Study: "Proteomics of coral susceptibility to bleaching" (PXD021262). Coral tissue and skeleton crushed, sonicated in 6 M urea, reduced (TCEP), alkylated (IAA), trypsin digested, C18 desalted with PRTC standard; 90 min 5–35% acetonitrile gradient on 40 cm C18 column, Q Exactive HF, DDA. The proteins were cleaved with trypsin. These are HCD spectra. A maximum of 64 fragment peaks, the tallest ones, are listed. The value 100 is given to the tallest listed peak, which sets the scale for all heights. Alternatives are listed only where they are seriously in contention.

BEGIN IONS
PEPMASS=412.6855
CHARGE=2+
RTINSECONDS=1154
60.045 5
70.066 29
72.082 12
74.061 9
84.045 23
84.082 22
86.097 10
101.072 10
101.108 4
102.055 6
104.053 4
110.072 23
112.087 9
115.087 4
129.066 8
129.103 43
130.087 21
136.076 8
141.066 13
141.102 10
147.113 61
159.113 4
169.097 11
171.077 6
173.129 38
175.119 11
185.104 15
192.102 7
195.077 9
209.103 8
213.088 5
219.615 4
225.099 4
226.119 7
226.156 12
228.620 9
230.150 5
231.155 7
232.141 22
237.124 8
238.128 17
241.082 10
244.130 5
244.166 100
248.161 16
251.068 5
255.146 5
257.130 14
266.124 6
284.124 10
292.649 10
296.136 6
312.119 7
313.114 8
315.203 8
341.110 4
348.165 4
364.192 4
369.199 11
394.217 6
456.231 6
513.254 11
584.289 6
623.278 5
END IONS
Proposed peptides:
  [Gln->pyro-Glu]-QEAGSHGR - 0.99
Modified residues: cyclisation to pyroglutamate on the N-terminus
Chemical formula: C32H49N13O13
Precursor error: -1.0 ppm
Share of listed intensity explained: 27%
Bonds covered: 6 of 7
Order not shown by the fragments: Q1-E2
Assigned peaks: 84.045 is a1, 110.072 is imm H, 232.141 is y2, 257.130 is y5++, 369.199 is y3, 175.119 is y1, 513.254 is y5, 284.124 is a3, 241.082 is b2, 292.649 is y6++, 101.072 is imm Q, 112.087 is imm R-NH3, 228.620 is y4++, 312.119 is b3, 102.055 is imm E, 584.289 is y6, 456.231 is y4, 60.045 is imm S, 213.088 is a2, 348.165 is y7-H2O++, 219.615 is y4-H2O++